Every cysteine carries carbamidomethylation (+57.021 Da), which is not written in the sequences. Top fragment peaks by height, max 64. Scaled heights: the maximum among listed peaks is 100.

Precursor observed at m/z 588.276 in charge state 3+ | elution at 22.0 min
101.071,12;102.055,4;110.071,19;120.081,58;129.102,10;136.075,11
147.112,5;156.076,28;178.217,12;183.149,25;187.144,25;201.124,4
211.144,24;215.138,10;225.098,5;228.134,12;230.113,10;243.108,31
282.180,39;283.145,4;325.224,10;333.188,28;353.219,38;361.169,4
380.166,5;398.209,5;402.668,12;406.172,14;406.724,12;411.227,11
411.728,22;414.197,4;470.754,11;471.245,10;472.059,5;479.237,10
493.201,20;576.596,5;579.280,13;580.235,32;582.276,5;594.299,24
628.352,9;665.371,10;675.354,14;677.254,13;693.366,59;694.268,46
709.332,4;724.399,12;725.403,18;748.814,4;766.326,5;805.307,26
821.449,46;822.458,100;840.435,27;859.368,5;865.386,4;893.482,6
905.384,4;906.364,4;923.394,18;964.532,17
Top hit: TIGHGQVFTQNSSYSH
Posterior probability: 0.99
Molecular formula: C76H111N23O26 | Measured neutral mass: 1761.806 Da
Fragment annotation: {"imm Q": 101.071, "imm H": 110.071, "imm F": 120.081, "imm Y": 136.075, "y1": 156.076, "a2": 187.144, "b2": 215.138, "y2-H2O": 225.098, "int(QV)": 228.134, "int(TQ)": 230.113, "y2": 243.108, "int(GHGQ)": 380.166, "y7-H2O(2+)": 402.668, "y3": 406.172, "b9(2+)": 471.245, "y4": 493.201, "y5": 580.235, "precursor-H2O(3+)": 582.276, "b6": 594.299, "a7": 665.371, "b7-H2O": 675.354, "y6-NH3": 677.254, "b7": 693.366, "y14-NH3(2+)": 766.326, "y7-NH3": 805.307, "b8": 840.435, "y8-NH3": 906.364}

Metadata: Spectra were recorded on Orbitrap Fusion ETD using HCD fragmentation. These are synthetic peptides, not a digest.